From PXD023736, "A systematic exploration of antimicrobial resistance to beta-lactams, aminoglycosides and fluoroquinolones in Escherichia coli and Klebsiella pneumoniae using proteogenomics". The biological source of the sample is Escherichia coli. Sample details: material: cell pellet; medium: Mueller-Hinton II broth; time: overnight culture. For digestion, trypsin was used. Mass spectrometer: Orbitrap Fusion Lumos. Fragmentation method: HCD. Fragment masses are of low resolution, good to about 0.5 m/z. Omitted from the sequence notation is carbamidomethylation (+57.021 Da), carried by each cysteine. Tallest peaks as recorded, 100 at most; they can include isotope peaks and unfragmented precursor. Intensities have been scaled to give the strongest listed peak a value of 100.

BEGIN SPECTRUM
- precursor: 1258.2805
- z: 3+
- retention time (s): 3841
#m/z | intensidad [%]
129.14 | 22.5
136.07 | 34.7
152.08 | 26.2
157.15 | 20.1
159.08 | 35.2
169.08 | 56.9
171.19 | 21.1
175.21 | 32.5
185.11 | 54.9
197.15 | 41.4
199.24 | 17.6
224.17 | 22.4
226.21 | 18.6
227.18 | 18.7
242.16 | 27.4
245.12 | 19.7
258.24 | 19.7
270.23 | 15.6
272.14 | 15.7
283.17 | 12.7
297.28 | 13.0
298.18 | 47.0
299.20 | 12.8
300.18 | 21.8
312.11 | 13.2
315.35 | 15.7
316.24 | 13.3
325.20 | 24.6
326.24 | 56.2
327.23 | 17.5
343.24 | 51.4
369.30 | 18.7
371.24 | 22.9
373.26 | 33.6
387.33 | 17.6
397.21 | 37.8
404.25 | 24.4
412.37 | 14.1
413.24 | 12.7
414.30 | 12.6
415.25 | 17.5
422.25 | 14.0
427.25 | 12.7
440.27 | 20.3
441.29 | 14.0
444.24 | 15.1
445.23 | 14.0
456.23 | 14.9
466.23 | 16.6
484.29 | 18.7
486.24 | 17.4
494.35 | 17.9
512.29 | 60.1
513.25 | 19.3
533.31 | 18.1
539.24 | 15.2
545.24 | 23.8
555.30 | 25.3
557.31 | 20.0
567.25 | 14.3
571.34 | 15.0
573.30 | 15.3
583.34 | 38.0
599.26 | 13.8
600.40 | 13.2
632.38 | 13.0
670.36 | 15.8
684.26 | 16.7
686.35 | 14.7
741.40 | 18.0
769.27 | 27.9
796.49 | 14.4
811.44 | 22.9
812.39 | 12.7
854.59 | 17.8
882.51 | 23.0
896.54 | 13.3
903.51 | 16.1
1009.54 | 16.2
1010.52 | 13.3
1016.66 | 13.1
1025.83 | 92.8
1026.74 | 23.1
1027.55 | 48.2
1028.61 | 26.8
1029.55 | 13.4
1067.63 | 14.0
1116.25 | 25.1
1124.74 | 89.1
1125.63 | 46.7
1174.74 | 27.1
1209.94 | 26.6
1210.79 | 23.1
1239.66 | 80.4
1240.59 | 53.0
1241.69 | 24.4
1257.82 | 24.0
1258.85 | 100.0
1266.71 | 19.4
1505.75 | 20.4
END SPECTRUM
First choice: ASTTPVEADAWLIAVPTPFKGDHEPDMTYVESAAR [good, 90%]
Calculated monoisotopic mass: 3771.8090 Da; Error: +2.8 ppm; Taxon: Escherichia coli; Neutral mass: 3771.820 Da
Peak annotations:
175.21 → y1 +R
404.25 → y4 +SAA
533.31 → y5 +E
632.38 → y6 +V
896.54 → y8 +TY
1027.55 → y9 +M
1239.66 → y11 +PD
1505.75 → y13 +HE
903.51 → y16^2 +KGD
1025.83 → y18^2 +PF
684.26 → y18^3
1124.74 → y20^2 +PT
1209.94 → y22^2 +AV
882.51 → y24^3 +LI
557.31 → b6
686.35 → b7 +E
157.15 → y1-H2O
300.18 → y3-NH3
1009.54 → y9-H2O
242.16 → b3-H2O
343.24 → b4-H2O
440.27 → b5-H2O
136.07 → imm. Y
1010.52 → y9-H2O iso1
1028.61 → y9 iso1
1240.59 → y11 iso1